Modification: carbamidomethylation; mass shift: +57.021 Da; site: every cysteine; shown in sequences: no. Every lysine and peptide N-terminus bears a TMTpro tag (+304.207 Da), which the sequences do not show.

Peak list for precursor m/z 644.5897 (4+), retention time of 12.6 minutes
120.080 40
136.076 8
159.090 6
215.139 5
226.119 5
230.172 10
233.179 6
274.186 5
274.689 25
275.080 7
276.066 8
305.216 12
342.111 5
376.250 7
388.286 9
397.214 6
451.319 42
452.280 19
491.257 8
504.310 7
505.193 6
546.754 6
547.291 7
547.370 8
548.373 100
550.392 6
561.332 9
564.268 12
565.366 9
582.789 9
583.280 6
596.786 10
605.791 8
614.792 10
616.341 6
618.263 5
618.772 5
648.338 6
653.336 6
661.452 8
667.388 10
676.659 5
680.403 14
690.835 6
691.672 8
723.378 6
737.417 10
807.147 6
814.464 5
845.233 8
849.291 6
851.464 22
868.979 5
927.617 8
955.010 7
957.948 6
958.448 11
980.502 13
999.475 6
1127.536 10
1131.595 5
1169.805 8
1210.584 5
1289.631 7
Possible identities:
* FLDGNEM(ox)TLADCNLLPK - 0.99
Modifications: oxidation on M7
Formula: C100[13C]14H185N23[15N]4O35S2
Monoisotopic mass: 2574.3319 Da
Explained intensity: 51%
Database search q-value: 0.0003
Source protein: Chloride intracellular channel protein 4 (CLIC4, Q9Y696)
Location: 178-194
Species: Homo sapiens
Observed mass: 2574.330 Da
Labelled peaks:
120.080 40 immonium F
136.076 8 ?
159.090 6 ?
215.139 5 internal-TL
226.119 5 ?
230.172 10 ?
233.179 6 ?
274.186 5 ?
274.689 25 y2 2+
275.080 7 internal-CN
276.066 8 internal-DC
305.216 12 cleaved tag
342.111 5 ?
376.250 7 ?
388.286 9 ?
397.214 6 ?
451.319 42 y1
452.280 19 b1
491.257 8 ?
504.310 7 ?
505.193 6 ?
546.754 6 ?
547.291 7 ?
547.370 8 ?
548.373 100 y2
550.392 6 ?
561.332 9 ?
564.268 12 ?
565.366 9 b2
582.789 9 ?
583.280 6 ?
596.786 10 ?
605.791 8 ?
614.792 10 ?
616.341 6 ?
618.263 5 ?
618.772 5 ?
648.338 6 ?
653.336 6 ?
661.452 8 y3
667.388 10 ?
676.659 5 ?
680.403 14 b3
690.835 6 ?
691.672 8 ?
723.378 6 ?
737.417 10 b4
807.147 6 ?
814.464 5 ?
845.233 8 ?
849.291 6 ?
851.464 22 b5
868.979 5 ?
927.617 8 ?
955.010 7 ?
957.948 6 ?
958.448 11 ?
980.502 13 b6
999.475 6 ?
1127.536 10 b7
1131.595 5 ?
1169.805 8 ?
1210.584 5 b8-H2O
1289.631 7 ?

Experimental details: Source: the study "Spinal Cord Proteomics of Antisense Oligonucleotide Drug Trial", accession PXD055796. Source organism: Homo sapiens. Sample details: run type: fraction series; material: spinal cord tissue; extract: high-pH reversed-phase peptide fraction; fraction: 87. Digestion was done with trypsin. MS2 spectra: HCD, acquired on Orbitrap Astral.